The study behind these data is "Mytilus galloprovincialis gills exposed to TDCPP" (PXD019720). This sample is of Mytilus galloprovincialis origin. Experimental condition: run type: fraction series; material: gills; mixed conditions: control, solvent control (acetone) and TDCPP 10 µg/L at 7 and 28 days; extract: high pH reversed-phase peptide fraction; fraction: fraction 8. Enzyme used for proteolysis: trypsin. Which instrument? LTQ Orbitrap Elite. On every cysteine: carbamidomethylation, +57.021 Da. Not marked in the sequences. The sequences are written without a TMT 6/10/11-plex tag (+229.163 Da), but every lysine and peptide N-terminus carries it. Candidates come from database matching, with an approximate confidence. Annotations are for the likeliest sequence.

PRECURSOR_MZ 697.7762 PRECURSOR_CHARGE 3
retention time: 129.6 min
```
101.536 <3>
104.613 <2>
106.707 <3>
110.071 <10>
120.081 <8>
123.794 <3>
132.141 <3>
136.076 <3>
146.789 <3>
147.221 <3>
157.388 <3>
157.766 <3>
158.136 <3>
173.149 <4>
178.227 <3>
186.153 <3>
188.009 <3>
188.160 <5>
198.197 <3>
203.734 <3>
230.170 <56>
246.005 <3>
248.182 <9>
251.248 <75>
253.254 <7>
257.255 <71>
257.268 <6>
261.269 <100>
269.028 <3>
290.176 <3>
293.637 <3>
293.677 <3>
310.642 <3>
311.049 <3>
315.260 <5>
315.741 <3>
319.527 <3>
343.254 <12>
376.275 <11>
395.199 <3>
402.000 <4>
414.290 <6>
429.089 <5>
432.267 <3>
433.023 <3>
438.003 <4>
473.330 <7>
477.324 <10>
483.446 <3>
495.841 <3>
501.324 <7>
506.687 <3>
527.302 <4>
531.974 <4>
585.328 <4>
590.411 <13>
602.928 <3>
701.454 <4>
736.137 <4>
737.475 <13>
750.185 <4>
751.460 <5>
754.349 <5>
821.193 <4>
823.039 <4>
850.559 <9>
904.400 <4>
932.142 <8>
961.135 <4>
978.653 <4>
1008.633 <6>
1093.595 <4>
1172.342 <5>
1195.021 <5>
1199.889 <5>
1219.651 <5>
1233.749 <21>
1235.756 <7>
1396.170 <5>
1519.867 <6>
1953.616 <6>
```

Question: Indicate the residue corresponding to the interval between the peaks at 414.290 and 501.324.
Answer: Observed 87.034, residue mass 87.032, matched to serine (S).

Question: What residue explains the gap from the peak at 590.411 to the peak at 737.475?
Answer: A residue mass of 147.068, that of phenylalanine (F), matches the observed gap of 147.064.

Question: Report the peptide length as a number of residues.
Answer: A total of 13 residues.

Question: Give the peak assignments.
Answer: 376.275 is y1 | 477.324 is y2 | 590.411 is y3 | 737.475 is y4 | 850.559 is y5 | 1008.633 is y7 | 1233.749 is y9 | 343.254 is b1 | 414.290 is b2 | 501.324 is b3 | 751.460 is b10^2+ | 315.260 is a1 | 473.330 is a3 | 120.081 is Imm-F | 230.170 is whole tag

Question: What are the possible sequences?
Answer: LASKPQGTLFLTK
Estimated confidence: 99%